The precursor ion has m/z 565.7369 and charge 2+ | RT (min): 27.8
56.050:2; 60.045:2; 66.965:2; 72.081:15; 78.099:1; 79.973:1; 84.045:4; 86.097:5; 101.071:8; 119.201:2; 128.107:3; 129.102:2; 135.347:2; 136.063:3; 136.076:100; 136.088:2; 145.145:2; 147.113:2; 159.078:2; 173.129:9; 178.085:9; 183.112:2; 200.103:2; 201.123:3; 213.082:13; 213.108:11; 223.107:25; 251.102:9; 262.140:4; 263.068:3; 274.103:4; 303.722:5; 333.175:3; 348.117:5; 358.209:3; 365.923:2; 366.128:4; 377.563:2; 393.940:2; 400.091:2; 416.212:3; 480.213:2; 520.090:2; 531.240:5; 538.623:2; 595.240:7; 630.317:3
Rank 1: YSDAVDM(+15.99)ADK - confident
Calculated monoisotopic mass: 1129.4598 Da | Mass error: -0.4 ppm | Intensity explained: 64% | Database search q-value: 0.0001 | Protein: Glutamine synthetase (FTRO_0021440, A0A3F3GY18) | Location: 205-214 | Taxon: Fructobacillus tropaeoli
Assigned peaks: 136.076 (immonium Y), 223.107 (a2), 72.081 (immonium V), 251.102 (b2), 595.240 (y5), 348.117 (b3-H2O), 531.240 (y5-CH4SO), 262.140 (y2), 274.103 (internal SDA), 366.128 (b3), 263.068 (internal DM(+15.99)), 333.175 (y3), 416.212 (y4-CH4SO), 147.113 (y1), 480.213 (y4), 129.102 (y1-H2O), 60.045 (immonium S)

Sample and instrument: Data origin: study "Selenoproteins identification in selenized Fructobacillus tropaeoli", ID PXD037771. Sample species: Fructobacillus tropaeoli. Conditions of this sample: strain: CRL 2034; material: cell-free extract; medium: MRSf; time: 24 h growth; extract: size-exclusion chromatography selenium peak fraction, trypsin digest. Cleavage enzyme: trypsin. MS2 spectra: HCD, acquired on Q Exactive HF.